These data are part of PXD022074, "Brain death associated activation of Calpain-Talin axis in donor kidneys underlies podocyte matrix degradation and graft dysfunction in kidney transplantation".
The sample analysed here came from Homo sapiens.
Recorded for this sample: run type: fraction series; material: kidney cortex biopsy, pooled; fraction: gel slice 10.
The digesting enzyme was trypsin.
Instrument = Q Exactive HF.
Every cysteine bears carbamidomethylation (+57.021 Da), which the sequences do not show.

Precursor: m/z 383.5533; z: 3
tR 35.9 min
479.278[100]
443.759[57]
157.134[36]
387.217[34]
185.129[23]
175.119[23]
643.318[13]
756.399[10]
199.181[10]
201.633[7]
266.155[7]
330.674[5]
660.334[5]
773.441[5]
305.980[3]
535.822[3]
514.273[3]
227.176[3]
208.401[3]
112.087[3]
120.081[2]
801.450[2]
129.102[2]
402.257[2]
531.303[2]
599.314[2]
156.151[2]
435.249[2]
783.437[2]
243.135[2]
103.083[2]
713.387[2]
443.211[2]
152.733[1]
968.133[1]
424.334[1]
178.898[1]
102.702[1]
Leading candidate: IYVIEERAR [0.40] / IYVEIERAR [0.35]
These differ by one swap of neighbours.
Annotated peaks, taking the likeliest candidate: {"112.09": "R-NH3 immonium", "175.12": "y1", "201.63": "y3++", "266.16": "y4++", "330.67": "y5++", "387.22": "y6++", "402.26": "y3", "514.27": "y4-NH3", "531.30": "y4", "643.32": "y5-NH3", "660.33": "y5", "756.40": "y6-NH3", "773.44": "y6"}